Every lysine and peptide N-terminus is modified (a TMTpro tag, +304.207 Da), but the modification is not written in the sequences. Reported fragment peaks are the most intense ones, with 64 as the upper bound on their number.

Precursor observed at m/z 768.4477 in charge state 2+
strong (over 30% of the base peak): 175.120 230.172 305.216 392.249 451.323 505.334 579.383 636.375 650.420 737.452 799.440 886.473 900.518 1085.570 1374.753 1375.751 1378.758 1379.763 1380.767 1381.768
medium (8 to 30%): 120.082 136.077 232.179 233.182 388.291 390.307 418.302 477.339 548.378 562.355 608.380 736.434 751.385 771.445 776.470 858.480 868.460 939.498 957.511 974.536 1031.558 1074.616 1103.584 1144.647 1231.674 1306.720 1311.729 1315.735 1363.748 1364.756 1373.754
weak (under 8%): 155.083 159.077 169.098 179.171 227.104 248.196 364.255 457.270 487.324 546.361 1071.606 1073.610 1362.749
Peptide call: SLMYSAQK
Match probability: 0.99
Bond coverage: 7 of 7; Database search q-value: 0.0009; Protein match: 1-phosphatidylinositol 4,5-bisphosphate phosphodiesterase gamma-1 (Plcg1, Q62077); Residues: 219-226; Measured neutral mass: 1534.881 Da; Stretches of unproven order: none
Peak annotations: 451.323 = y1; 636.375 = b3; 305.216 = intact tag; 799.440 = b4; 392.249 = b1; 505.334 = b2; 737.452 = y4; 579.383 = y2; 886.473 = b5; 900.518 = y5; 650.420 = y3; 1085.570 = b7; 136.077 = Y immonium; 957.511 = b6; 1031.558 = y6; 608.380 = a3; 477.339 = a2; 562.355 = y2-NH3; 939.498 = b6-H2O; 771.445 = a4; 868.460 = b5-H2O; 1144.647 = y7; 858.480 = a5; 487.324 = b2-H2O; 364.255 = a1; 159.077 = int(SA)

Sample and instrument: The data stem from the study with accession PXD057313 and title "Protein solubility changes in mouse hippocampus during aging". The biological material was derived from Mus musculus. Sample conditions: run type: fraction series; material: hippocampus; fraction: 14. The digestion used trypsin. Instrument and fragmentation method: Orbitrap Exploris 480, HCD.